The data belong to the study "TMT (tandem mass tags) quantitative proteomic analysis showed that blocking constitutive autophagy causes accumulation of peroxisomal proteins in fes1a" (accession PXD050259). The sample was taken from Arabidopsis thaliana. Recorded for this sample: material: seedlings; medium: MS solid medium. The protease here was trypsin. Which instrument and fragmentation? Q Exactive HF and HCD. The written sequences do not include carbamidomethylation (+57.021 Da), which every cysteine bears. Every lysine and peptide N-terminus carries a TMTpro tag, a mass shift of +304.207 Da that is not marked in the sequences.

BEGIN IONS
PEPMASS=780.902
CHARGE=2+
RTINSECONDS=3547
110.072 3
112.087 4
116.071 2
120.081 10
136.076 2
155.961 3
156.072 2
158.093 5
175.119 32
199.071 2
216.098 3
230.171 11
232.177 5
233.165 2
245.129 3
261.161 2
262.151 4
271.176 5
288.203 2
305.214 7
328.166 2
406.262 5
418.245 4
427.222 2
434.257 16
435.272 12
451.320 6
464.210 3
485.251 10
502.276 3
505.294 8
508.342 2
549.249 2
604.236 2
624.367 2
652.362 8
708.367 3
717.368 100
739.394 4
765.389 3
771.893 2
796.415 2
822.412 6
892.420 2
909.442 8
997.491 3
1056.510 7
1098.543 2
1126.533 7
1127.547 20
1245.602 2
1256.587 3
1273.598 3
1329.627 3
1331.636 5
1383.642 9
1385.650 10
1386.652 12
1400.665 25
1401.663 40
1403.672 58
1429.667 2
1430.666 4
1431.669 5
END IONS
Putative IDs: {"EAFSGGGSEFLR": "high, 99%"}
Modifications: only the fixed ones
Backbone bonds with an ion: 10 of 11
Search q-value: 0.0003
Neutral mass: 1559.789 Da
Order not fixed by the main ion series: G7-S8
Explained peaks: 175.119 y1 | 288.203 y2 | 435.272 y3 | 708.367 y6 | 765.389 y7 | 822.412 y8 | 909.442 y9 | 1056.510 y10 | 1127.547 y11 | 434.257 b1 | 505.294 b2 | 652.362 b3 | 739.394 b4 | 796.415 b5 | 997.491 b8 | 1126.533 b9 | 1273.598 b10 | 158.093 y1-NH3 | 271.176 y2-NH3 | 418.245 y3-NH3 | 892.420 y9-NH3 | 406.262 a1 | 624.367 a3 | 1098.543 a9 | 1245.602 a10 | 771.893 parent-H2O 2+ | 112.087 imm. R-NH3 | 120.081 imm. F | 305.214 whole tag